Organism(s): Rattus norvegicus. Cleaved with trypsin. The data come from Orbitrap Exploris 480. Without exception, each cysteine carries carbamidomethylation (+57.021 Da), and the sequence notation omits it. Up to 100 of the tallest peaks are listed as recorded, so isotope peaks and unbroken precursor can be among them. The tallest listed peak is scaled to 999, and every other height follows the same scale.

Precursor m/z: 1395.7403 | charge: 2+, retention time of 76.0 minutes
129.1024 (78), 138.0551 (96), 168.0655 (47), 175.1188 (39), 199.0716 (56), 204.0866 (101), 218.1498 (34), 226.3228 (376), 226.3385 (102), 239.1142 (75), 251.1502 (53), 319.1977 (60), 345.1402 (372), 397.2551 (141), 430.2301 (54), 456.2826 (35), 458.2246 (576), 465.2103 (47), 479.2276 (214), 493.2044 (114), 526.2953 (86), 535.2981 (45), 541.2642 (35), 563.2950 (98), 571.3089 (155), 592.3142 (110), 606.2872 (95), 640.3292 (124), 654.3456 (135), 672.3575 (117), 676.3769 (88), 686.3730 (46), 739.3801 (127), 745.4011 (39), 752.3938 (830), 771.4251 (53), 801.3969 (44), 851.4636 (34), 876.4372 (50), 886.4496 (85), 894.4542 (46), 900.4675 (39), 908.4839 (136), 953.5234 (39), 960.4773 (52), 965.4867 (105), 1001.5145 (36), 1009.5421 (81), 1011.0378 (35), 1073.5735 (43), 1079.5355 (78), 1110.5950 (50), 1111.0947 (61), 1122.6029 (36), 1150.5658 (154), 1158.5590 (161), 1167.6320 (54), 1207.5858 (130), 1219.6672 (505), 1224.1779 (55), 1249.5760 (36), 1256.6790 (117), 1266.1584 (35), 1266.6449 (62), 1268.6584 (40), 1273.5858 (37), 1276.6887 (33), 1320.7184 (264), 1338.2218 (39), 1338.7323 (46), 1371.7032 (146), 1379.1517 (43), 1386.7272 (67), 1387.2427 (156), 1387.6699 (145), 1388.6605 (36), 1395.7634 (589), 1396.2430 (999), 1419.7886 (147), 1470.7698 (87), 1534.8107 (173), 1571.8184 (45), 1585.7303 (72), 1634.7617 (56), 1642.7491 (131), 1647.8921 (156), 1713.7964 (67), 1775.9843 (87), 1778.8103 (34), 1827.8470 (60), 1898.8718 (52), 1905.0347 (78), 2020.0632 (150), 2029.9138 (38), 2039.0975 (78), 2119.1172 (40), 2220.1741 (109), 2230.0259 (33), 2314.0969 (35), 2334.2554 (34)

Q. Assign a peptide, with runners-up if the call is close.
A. {"DTQLITVDEKLDVTPLTGVPEEHIK": "near certain, 99%"}

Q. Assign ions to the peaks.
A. y3 397.2551; y4 526.2953; y6 752.3938; y7 851.4636; y8 908.4839; y9 1009.5421; y11 1219.6672; y12 1320.7184; y13 1419.7886; y14 1534.8107; y15 1647.8921; y16 1775.9843; y17 1905.0347; y18 2020.0632; y19 2119.1172; y20 2220.1741; y20++ 1110.5950; y24++ 1338.2218; b3 345.1402; b4 458.2246; b5 571.3089; b6 672.3575; b7 771.4251; b8 886.4496; b11 1256.6790; b12 1371.7032; b13 1470.7698; b14 1571.8184; b19 2039.0975; b23++ 1266.1584; y1-H2O 129.1024; b2-H2O 199.0716; b6-H2O 654.3456; b19-H2O++ 1011.0378; a4 430.2301; prec-H2O++ 1386.7272; prec-NH3++ 1387.2427; internal HI 251.1502; internal TQLI 456.2826; internal PEEH 493.2044; internal PEEHI 606.2872; y20++ iso1 1111.0947; y24++ iso1 1338.7323